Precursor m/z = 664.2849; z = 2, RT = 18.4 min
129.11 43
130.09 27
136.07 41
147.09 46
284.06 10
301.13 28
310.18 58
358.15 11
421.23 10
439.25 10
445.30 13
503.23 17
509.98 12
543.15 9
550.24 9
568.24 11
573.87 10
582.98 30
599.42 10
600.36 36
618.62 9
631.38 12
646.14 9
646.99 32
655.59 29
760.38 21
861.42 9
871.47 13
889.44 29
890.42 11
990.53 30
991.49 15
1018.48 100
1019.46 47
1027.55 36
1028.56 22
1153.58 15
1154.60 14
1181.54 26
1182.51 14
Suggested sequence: AC(+57.02)RDQEEEYK, very strong, 99%
Modifications: carbamidomethylation on C2
Chemical formula: C53H82N16O22S
Calculated mass: 1326.5510 Da
Precursor mass error: +3.2 ppm
Backbone bonds with an ion: 6 of 9
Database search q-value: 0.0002
Order not shown by the fragments: A1-D4
Marked peaks:
mz,ion
129.11,y1-18
136.07,Y immonium
147.09,y1
310.18,y2
421.23,y3-18
439.25,y3
445.30,b7^2
503.23,b4
509.98,b8^2
550.24,y4-18
568.24,y4
631.38,b5
655.59,p-18^2
760.38,b6
861.42,a7
871.47,b7-18
889.44,b7
890.42,b7 iso1
1018.48,b8
1019.46,b8 iso1
1153.58,a9
1181.54,b9
1182.51,b9 iso1

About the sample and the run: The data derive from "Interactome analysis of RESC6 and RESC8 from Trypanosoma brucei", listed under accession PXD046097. Material from Trypanosoma brucei was analysed. The study asks how the organizer protein RESC14 shapes protein interactions within the RNA editing substrate binding complex in Trypanosoma brucei mitochondria. RESC6 and RESC8 were TurboID-tagged in a RESC14 RNAi background, biotinylated mitochondrial proteins were pulled down with streptavidin, and the parental 29-13 cells served as the negative control. Experimental condition: strain: procyclic form 29-13; material: mitochondrial extract; extract: streptavidin pulldown of biotinylated proteins; genotype: RESC6-TurboID, RESC14 RNAi. The protease used was trypsin. Data were collected with HCD fragmentation on Orbitrap Fusion Lumos. Fragment m/z values are accurate only to about 0.5.